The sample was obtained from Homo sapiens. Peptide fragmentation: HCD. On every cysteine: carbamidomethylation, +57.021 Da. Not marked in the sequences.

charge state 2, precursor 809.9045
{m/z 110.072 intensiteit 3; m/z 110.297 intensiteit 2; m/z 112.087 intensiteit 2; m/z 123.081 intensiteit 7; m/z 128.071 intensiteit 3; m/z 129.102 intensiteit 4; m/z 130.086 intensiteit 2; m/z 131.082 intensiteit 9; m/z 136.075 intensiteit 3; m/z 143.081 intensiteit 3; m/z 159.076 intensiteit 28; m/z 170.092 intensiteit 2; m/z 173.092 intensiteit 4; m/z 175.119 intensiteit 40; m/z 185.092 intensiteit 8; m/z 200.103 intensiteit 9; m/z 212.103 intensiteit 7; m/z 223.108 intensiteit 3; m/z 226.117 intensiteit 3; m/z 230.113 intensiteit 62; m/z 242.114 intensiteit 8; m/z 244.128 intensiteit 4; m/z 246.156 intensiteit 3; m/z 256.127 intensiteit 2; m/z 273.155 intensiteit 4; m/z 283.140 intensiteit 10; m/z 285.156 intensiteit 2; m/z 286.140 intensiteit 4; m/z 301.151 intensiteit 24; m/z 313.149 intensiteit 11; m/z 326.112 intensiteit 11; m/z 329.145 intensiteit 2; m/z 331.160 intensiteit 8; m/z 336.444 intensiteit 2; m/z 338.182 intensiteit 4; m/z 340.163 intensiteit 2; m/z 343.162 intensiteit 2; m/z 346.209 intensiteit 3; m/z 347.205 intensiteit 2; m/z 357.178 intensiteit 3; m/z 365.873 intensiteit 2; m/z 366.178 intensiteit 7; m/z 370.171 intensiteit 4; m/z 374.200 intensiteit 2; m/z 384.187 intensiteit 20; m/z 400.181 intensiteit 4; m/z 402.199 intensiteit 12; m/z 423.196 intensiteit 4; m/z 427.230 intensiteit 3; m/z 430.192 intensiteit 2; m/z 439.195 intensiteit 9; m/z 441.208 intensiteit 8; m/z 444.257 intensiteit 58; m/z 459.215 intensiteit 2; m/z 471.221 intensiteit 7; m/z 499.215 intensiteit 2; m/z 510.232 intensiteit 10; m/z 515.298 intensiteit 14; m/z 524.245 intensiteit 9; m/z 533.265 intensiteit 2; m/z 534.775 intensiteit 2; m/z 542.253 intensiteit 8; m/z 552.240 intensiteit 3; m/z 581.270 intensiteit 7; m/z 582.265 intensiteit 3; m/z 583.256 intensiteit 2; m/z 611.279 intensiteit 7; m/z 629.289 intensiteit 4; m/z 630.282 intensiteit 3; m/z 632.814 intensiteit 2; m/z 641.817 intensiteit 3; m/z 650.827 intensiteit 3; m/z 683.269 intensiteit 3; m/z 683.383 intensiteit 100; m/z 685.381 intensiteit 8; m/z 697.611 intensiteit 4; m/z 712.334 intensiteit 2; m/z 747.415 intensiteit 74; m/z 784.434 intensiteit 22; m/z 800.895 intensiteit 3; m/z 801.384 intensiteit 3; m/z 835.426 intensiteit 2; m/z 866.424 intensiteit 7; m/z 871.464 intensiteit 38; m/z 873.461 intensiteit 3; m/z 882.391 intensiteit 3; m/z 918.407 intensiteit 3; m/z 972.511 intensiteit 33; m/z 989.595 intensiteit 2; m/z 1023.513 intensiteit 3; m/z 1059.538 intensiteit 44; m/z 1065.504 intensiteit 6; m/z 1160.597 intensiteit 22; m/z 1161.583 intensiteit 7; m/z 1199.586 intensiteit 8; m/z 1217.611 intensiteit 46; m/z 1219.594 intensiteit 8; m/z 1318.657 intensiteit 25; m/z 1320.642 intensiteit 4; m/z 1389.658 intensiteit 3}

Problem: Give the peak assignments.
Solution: y1 +R (175.119), y2 +A (246.156), y3 +T (347.205), y4 +P (444.257), y5 +A (515.298), y7 +PA (683.383), y8 +T (784.434), y9 +S (871.464), y10 +T (972.511), y11 +S (1059.538), y12 +T (1160.597), y13 +G (1217.611), y14 +T (1318.657), b2 +SA (159.076), b3 +A (230.113), b4 +A (301.151), b5 +T (402.199), b6 +G (459.215), y4-17 (427.230), y13-18 (1199.586), y14-18^2+ (650.827), b3-18 (212.103), b4-18 (283.140), b5-18 (384.187), b6-18 (441.208), b7-18 (542.253), b8-18 (629.289), b11-18 (918.407), a2 (131.082), a4 (273.155), p-18^2+ (800.895), p-17^2+ (801.384), internal AA (143.081), internal AT (173.092), internal AAT-18 (226.117), internal AAT (244.128), internal STP (286.140), internal ATGT (331.160), internal STPA (357.178), imm. R-17 (112.087)

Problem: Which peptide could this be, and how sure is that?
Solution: SAAATGTSTSTPAAPTAR [99%]

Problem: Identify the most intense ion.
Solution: m/z 683.383 represents y7, namely the last 7 residues (PAAPTAR), charge 1+.

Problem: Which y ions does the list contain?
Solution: y1, y2, y3, y4, y5, y7, y8, y9, y10, y11, y12, y13 and y14.

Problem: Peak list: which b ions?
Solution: b2, b3, b4, b5 and b6.

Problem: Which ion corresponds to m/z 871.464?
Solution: Identity of m/z 871.464: y9 - the last 9 residues (STPAAPTAR), charge 1+.